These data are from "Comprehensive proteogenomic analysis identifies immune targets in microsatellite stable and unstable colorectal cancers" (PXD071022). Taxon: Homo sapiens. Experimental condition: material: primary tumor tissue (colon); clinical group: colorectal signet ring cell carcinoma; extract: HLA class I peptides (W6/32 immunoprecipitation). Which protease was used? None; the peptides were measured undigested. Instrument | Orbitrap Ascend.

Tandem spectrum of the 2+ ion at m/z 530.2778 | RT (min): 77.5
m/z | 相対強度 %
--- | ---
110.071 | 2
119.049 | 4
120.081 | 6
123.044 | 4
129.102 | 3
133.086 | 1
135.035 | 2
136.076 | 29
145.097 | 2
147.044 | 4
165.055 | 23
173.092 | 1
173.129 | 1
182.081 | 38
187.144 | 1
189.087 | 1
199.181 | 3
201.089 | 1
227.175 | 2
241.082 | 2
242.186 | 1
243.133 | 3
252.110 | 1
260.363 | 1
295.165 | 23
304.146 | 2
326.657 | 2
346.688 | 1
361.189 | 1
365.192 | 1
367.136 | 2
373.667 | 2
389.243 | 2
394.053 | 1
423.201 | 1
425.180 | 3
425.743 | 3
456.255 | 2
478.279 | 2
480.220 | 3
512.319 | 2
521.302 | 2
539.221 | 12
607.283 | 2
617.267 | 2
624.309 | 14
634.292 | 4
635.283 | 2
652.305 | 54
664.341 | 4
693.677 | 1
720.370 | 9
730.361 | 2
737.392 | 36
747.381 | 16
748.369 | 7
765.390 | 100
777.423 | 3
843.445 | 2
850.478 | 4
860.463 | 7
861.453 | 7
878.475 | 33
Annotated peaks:
182.081  y1
295.165  y2
173.092  b2
425.180  b4
539.221  b5
652.305  b6
326.657  b6^2
765.390  b7
878.475  b8
634.292  b6-H2O
635.283  b6-NH3
747.381  b7-H2O
748.369  b7-NH3
860.463  b8-H2O
861.453  b8-NH3
145.097  a2
624.309  a6
737.392  a7
850.478  a8
199.181  int. LL-CO
227.175  int. LL
252.110  int. HN
365.192  int. HNL
367.136  int. DHN
478.279  int. HNLL
480.220  int. DHNL
110.071  immonium H
136.076  immonium Y
Peptide: TADHNLLLY
Conf.: 0.99
Monoisotopic mass: 1058.5397 Da
Mass error: +1.3 ppm
Intensity explained: 80%
Protein's organism: Homo sapiens
Measured neutral mass: 1058.541 Da